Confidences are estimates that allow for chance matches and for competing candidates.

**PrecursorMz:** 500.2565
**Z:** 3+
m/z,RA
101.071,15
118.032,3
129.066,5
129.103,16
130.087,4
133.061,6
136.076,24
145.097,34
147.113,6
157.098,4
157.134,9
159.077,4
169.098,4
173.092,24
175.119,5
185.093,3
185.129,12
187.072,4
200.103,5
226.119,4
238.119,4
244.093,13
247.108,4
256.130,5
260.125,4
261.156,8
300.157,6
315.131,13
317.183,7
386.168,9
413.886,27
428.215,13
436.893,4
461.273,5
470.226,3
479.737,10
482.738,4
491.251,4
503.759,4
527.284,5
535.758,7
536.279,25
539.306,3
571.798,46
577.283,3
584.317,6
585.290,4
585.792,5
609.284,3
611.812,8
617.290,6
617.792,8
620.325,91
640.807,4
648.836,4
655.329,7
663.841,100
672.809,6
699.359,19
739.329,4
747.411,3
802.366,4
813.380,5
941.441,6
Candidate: TASPALQNC(cam)PQRR
Conf.: very high, 99%
Elemental formula: C60H103N23O20S
Precursor error: +0.4 ppm
Explained intensity: 68%
Cleavages seen: 7 of 12
Assignments:
101.07,imm Q
145.10,a2+
157.10,int SP-CO
157.13,int AL-CO
159.08,int AS
169.10,int PA
173.09,b2+
175.12,y1+
185.09,int SP
185.13,int AL
226.12,int PQ
238.12,int ASP-H2O
256.13,int ASP
260.13,b3+
413.89,y10+++
428.22,b5+
479.74,y7++
536.28,y8++
539.31,y4-NH3+
571.80,y9++
611.81,y10-NH3++
620.33,y10++
655.33,y11-NH3++
663.84,y11++
699.36,y12++
813.38,y6-NH3+
941.44,y7-NH3+

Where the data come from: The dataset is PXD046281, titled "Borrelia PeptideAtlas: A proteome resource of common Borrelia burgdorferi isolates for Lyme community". Sample species: Borreliella burgdorferi. Sample details: run type: fraction series; strain: B31-5A4; extract: total proteome, high pH reversed-phase fractionation; fraction: fraction 7.